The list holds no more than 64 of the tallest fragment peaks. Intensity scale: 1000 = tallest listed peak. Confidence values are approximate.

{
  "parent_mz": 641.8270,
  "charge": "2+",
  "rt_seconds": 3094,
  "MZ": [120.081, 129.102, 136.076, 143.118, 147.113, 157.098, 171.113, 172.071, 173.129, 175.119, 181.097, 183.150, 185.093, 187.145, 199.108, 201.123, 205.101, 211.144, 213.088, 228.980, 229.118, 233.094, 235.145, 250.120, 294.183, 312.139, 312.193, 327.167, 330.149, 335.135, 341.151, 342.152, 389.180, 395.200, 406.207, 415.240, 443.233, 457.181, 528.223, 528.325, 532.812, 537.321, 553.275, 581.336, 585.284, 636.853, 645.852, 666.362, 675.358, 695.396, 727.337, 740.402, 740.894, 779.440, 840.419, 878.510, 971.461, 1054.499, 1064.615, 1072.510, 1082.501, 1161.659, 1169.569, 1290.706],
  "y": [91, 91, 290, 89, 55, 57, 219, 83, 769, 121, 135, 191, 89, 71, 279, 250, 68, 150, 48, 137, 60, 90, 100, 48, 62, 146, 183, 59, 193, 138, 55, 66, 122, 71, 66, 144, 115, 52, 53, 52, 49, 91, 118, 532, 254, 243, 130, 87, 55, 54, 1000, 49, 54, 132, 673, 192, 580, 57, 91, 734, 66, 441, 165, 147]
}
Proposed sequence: LPTMLSSFSSGR
P(correct): 0.99
Elemental formula: C55H91N15O18S; Bonds covered: 8 of 11; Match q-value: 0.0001
What each peak is: y1 = 175.119 | y4 = 406.207 | y5 = 553.275 | y7 = 727.337 | y8 = 840.419 | y9 = 971.461 | y10 = 1072.510 | y11 = 1169.569 | y11 2+ = 585.284 | b2 = 211.144 | b3 = 312.193 | b4 = 443.233 | y4-NH3 = 389.180 | y6-NH3 2+ = 312.139 | y10-H2O = 1054.499 | b3-H2O = 294.183 | a2 = 183.150 | a4 = 415.240 | internal PT-CO = 171.113 | internal LS-CO = 173.129 | internal PT-H2O = 181.097 | internal PT = 199.108 | internal LS = 201.123 | internal TM-CO = 205.101 | internal TM = 233.094 | internal PTM = 330.149 | immonium F = 120.081

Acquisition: Experimental condition: organism: Metallosphaera javensis; material: whole cells; treatment: none (host monoculture). Proteins were cut into peptides with trypsin. Fragmentation was carried out by HCD, with Orbitrap Exploris 480 as the instrument.